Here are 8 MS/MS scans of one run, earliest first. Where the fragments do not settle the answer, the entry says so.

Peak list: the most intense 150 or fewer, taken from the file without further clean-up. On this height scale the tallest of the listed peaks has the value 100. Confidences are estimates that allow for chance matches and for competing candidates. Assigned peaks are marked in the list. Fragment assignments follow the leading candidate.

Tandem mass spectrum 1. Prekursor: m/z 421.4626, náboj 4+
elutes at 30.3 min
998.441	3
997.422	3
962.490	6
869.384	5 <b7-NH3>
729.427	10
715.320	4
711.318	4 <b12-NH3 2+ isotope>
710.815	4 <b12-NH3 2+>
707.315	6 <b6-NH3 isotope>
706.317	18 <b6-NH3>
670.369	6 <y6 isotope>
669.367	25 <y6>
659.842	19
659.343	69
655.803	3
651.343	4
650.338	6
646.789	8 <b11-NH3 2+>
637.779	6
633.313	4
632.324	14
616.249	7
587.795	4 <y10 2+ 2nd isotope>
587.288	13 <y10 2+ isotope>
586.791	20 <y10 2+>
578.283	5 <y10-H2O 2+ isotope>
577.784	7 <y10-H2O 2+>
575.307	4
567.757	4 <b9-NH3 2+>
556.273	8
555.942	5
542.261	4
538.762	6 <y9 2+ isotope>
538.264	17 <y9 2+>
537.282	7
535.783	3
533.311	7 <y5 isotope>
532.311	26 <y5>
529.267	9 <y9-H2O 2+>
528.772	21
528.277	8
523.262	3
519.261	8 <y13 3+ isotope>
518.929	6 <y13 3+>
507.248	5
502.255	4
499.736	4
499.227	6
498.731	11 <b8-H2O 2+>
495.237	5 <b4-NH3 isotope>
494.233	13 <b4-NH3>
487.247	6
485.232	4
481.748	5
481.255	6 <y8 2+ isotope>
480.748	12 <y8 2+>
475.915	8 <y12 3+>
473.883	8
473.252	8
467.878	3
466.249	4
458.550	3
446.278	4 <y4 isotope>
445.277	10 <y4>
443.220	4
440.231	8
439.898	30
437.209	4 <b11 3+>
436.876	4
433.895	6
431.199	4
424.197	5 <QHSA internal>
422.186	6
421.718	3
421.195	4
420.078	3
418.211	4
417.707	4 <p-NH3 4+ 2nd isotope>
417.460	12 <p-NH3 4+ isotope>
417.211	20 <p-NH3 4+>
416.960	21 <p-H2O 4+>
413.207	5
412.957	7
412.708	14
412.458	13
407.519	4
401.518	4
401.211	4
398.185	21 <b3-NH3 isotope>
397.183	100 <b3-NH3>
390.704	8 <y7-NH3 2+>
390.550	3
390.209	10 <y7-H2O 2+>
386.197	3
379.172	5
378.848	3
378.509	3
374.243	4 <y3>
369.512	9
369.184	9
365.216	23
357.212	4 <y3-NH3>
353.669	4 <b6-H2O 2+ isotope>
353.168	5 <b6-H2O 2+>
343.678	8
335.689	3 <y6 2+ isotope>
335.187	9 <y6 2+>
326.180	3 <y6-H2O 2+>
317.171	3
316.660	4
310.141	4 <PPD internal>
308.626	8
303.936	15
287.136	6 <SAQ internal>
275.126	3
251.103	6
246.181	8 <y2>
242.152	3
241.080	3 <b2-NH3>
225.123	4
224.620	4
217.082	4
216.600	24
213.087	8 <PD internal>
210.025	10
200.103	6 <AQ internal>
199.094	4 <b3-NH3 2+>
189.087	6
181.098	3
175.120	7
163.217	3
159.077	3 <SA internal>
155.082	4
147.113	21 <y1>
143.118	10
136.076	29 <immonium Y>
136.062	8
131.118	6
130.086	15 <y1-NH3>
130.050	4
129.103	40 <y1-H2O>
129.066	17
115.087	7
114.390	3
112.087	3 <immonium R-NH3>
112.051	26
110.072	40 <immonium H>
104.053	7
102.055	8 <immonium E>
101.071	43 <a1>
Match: QERPPDYQHSAQVK [firm, 99%]
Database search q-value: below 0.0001
Protein's organism: Mus musculus

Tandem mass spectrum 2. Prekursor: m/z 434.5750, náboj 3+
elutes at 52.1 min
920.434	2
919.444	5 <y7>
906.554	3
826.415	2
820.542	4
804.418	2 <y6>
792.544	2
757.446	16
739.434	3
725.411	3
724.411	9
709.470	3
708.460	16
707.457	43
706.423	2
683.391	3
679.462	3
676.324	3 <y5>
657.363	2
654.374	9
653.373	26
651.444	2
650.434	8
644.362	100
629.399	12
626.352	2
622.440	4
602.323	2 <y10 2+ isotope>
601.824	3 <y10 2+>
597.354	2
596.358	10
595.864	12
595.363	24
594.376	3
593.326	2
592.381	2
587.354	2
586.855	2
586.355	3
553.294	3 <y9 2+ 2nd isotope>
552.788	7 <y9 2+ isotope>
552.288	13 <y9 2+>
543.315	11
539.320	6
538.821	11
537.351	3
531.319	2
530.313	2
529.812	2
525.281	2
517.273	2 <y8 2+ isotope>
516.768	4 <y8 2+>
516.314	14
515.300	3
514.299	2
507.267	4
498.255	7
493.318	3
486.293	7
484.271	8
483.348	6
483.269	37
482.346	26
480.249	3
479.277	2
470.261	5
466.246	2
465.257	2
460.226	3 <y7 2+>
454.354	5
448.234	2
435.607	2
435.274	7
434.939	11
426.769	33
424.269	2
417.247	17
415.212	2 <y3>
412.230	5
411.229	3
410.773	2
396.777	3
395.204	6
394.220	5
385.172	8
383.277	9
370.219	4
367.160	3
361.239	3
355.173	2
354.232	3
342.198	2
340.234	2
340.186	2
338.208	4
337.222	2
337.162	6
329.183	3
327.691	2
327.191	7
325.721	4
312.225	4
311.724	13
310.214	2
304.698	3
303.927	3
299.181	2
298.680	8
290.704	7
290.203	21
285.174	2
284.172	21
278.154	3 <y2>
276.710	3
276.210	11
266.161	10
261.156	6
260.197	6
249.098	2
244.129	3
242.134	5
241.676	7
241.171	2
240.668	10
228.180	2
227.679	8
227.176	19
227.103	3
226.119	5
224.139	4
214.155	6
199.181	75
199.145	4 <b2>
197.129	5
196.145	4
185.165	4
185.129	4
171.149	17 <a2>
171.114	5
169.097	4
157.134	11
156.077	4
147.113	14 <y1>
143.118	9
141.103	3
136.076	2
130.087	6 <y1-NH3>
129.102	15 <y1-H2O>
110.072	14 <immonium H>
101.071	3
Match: VVALDKNFHMK [good, 90%]
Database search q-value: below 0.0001
Protein's organism: Mus musculus
Another precursor seems to contribute: LLRVPAGLAQHK (3+), giving b2 227.176, y2 284.172, b3 383.277, y3 412.230, b4 482.346, y4 483.269, b6 650.434, y6 653.373, b7 707.457, y7 724.411, b8 820.542

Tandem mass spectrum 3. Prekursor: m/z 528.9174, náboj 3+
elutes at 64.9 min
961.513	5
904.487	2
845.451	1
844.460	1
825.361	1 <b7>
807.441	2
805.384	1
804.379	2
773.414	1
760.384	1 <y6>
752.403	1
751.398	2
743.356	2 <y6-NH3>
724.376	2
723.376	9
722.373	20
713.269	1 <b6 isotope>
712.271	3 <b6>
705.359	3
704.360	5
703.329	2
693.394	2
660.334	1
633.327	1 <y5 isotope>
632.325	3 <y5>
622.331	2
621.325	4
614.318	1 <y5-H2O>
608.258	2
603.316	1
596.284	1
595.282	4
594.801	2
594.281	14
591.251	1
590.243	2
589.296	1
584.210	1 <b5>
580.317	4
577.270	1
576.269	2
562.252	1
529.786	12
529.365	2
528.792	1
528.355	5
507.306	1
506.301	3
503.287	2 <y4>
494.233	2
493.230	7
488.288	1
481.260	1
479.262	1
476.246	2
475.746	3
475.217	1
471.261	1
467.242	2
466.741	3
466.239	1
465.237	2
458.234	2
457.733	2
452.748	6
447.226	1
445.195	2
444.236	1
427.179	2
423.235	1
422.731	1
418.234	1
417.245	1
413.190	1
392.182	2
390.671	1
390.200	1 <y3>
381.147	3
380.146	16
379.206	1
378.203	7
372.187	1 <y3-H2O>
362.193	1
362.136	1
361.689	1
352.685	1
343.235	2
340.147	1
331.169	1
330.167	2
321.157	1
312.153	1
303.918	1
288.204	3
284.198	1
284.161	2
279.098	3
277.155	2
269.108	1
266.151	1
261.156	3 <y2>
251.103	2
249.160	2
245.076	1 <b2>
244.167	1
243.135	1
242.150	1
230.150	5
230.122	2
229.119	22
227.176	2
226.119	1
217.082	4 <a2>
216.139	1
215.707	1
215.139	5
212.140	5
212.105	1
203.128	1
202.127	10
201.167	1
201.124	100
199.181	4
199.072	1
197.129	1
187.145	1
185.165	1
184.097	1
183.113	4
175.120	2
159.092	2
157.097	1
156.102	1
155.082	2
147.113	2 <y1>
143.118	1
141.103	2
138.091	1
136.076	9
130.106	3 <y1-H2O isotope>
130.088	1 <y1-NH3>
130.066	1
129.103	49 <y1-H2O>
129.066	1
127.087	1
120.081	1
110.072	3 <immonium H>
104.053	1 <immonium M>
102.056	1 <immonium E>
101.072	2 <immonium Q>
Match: DEMHAQLQELENK [good, 90%]
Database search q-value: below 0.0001

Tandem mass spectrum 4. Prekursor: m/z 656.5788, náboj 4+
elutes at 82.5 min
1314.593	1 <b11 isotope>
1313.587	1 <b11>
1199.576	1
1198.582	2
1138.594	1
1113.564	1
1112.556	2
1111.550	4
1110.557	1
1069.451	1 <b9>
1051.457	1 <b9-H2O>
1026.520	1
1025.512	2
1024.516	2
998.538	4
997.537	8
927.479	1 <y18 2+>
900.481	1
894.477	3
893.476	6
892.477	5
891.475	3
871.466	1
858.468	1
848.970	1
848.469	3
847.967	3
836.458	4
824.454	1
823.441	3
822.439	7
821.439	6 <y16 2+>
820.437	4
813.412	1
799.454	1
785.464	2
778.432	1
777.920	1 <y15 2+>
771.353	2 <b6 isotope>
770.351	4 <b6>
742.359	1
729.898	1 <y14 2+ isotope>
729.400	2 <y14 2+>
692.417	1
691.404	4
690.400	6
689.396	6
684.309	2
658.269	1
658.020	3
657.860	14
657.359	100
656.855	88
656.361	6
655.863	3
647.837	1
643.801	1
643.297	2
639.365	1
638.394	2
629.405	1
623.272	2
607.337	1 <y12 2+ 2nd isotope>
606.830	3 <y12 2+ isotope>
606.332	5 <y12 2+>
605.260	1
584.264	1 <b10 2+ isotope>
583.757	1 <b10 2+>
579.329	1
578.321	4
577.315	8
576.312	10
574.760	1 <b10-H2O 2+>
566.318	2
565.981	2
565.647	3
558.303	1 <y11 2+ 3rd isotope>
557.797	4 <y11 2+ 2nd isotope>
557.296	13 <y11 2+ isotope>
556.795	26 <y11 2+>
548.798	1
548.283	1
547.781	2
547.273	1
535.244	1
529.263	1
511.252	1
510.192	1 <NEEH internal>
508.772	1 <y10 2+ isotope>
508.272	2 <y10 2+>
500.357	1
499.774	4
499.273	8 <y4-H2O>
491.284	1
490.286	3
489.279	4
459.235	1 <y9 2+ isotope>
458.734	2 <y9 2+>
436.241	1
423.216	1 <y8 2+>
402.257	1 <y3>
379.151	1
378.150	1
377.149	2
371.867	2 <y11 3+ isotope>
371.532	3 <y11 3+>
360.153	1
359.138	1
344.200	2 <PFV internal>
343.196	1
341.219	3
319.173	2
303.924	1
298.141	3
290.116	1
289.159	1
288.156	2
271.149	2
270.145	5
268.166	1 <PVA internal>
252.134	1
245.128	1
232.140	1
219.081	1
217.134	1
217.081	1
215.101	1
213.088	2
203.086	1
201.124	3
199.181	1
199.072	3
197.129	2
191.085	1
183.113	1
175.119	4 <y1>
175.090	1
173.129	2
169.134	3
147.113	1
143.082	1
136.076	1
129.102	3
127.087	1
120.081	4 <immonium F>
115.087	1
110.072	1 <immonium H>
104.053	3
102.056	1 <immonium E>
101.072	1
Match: FNEEHIPDSPFVVPVASPSGDARR [firm, 99%]
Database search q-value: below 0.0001
Protein's organism: Mus musculus
Another precursor seems to contribute: LSSMAMISGLSGR (2+), giving b2 201.124, y2 232.140, b3 288.156, y3 319.173, y5 489.279, y6 576.312, y7 689.396, y8 820.437, y9 891.475

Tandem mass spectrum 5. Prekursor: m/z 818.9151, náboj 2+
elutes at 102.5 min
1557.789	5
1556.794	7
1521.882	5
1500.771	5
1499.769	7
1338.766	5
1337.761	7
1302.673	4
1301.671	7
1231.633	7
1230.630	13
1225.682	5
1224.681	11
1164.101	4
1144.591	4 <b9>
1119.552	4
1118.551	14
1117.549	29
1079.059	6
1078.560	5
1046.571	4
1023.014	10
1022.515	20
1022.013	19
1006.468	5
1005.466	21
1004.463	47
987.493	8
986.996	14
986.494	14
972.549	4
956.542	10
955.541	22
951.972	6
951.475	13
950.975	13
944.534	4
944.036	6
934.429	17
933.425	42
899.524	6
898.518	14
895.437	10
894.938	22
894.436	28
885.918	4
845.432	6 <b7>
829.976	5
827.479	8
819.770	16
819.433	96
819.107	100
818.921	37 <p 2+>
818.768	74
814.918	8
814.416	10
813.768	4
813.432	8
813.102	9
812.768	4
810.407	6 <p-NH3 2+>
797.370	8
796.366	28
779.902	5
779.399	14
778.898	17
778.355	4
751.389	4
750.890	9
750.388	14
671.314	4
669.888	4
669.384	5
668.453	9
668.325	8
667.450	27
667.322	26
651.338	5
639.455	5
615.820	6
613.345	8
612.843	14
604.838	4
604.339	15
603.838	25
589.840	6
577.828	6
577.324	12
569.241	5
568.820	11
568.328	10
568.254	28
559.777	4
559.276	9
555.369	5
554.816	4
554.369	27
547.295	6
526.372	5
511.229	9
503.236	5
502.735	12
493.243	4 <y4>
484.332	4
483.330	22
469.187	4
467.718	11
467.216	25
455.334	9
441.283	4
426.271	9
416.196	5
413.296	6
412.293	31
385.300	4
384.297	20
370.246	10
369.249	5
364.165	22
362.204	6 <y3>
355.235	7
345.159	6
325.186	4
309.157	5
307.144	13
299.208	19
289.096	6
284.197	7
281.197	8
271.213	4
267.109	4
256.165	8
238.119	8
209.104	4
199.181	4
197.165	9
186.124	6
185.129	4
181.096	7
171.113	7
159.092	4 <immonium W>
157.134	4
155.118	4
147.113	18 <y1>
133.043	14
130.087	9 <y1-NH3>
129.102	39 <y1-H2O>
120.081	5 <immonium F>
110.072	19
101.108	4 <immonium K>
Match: RAQDFVQWLMNTK [good, 90%]
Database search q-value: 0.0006
Protein's organism: Mus musculus
Another precursor seems to contribute: KGLIAAIC(+57.02)AGPTALLAHEVGFGC(+57.02)K (3+), giving b2 186.124, b3 299.208, y2 307.144, y3 364.165, b4 412.293, b5 483.330, b6 554.369, y5 568.254, y6 667.322, b7 667.450, y7 796.366, b8 827.479, b9 898.518, y8 933.425, b10 955.541, y9 1004.463, y10 1117.549, b13 1224.681, y11 1230.630, y12 1301.671, b14 1337.761, y14 1499.769, b16 1521.882, y15 1556.794

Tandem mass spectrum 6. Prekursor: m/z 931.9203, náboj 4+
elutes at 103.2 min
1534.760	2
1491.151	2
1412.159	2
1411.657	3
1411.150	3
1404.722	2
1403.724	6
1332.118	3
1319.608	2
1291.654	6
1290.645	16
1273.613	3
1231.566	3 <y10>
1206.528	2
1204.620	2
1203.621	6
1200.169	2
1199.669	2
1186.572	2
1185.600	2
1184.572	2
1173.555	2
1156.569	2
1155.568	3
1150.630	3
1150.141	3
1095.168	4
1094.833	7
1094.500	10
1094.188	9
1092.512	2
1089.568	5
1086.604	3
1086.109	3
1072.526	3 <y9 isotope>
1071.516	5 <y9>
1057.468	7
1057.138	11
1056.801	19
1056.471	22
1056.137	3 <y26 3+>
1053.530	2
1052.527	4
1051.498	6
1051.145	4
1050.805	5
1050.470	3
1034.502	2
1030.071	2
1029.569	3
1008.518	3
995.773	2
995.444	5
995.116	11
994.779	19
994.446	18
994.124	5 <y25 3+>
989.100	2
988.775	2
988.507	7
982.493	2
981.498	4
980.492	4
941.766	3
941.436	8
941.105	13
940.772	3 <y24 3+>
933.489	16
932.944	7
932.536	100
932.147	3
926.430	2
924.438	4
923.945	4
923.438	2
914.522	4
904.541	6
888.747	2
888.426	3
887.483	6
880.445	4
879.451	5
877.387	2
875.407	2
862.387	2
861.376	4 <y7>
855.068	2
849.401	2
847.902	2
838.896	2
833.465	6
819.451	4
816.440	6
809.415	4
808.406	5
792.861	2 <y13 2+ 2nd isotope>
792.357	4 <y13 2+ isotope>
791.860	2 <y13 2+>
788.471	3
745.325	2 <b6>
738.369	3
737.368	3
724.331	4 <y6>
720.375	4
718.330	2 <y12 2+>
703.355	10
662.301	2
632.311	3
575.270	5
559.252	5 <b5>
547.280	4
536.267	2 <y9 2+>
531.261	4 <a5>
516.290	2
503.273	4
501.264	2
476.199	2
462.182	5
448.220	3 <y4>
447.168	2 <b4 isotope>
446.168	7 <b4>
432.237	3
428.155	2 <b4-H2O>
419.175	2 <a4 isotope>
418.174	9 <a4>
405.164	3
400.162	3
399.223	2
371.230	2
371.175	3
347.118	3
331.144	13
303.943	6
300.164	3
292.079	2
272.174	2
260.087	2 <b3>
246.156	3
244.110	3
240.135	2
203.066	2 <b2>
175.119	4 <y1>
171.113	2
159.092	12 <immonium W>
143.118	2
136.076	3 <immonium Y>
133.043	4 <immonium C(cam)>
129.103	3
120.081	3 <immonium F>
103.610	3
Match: SDGWLWC(+57.02)GTTTDYDKDKLFGFC(+57.02)PLHFEGSER [good, 90%]
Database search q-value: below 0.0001
Protein's organism: Mus musculus

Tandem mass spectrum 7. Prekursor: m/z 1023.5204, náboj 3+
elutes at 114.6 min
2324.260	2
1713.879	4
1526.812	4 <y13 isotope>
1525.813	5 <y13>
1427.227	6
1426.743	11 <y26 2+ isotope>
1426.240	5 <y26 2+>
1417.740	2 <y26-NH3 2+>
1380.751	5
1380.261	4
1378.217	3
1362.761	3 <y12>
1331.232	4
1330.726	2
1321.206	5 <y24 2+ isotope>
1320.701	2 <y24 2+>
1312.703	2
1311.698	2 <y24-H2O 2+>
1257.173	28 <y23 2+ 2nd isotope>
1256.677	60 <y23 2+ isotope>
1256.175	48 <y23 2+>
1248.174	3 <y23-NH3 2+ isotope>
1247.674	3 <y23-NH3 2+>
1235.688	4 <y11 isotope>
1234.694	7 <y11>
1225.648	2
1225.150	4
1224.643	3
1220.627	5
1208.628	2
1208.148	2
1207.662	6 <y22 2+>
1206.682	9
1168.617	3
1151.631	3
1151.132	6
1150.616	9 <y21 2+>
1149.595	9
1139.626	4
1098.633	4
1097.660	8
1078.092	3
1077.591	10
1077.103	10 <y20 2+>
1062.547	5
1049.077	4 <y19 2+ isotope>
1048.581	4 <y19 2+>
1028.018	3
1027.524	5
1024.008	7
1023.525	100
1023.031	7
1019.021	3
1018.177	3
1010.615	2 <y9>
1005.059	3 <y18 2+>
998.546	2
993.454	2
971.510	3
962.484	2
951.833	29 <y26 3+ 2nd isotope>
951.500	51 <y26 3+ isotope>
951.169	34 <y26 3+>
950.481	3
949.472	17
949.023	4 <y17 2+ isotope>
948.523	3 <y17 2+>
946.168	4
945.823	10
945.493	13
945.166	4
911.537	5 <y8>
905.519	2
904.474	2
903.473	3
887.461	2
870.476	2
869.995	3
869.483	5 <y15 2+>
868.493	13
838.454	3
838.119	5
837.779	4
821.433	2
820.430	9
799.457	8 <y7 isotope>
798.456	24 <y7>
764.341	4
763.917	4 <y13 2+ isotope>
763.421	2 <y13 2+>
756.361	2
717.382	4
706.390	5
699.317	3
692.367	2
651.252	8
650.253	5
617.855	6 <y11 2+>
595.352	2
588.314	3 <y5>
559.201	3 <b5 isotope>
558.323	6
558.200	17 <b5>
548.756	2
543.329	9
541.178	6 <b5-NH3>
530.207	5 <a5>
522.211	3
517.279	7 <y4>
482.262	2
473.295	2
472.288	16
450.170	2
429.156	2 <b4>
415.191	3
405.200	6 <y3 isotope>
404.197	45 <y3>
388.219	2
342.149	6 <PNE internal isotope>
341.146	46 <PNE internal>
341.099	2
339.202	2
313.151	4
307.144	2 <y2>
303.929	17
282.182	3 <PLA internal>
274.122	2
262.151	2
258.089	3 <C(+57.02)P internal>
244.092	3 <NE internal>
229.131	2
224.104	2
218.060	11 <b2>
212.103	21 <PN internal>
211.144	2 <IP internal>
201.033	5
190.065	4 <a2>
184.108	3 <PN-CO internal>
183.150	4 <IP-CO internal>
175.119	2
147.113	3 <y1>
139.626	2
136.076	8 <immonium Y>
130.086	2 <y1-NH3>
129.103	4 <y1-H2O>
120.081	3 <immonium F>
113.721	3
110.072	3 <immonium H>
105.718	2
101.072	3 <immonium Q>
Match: GC(+57.02)PNEPNFGSLSALVYQHSVIPLALPC(+57.02)K [firm, 99%]
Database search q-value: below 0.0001
Protein's organism: Mus musculus
Another precursor seems to contribute: VKTSAAPGGVPLQPQDLEFTKLPNGLVIASLENYAPLSR (4+), giving y1 175.119, y2 262.151, y4 472.288, y5 543.329, b6 558.323, y6 706.390, y7 820.430, b10 868.493, y8 949.472, y10 1149.595, b13 1206.682, y11 1220.627

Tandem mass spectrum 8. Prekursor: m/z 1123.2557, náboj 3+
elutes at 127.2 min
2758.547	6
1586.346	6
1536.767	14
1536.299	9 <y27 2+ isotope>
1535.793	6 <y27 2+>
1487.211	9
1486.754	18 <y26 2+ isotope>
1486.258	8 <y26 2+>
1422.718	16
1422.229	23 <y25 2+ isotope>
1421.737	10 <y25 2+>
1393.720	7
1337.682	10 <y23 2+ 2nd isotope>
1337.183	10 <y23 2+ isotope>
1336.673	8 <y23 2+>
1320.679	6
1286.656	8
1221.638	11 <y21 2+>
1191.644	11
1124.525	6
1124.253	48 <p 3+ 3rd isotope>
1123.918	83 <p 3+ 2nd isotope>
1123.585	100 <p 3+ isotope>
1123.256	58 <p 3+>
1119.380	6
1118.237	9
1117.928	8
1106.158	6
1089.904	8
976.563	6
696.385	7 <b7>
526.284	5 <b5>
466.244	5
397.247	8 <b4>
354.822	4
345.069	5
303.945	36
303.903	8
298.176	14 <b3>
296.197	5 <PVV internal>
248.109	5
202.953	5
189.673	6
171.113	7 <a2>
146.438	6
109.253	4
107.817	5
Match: TPVVEGLTEGEEEELRAELAKVEEEIVTLR [tentative, 60%]

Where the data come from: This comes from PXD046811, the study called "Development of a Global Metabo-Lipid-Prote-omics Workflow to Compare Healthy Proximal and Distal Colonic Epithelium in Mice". The sample derives from Mus musculus. Proximal and distal colonic epithelium of healthy wild-type mice were compared using a combined metabolomics, lipidomics and proteomics workflow. Each colon region was sampled from four mice in three biopsies each. The proteomics data are label-free. The sample: genotype: wild type; health: healthy. Cleaved with trypsin. These are HCD spectra acquired on Q Exactive HF-X.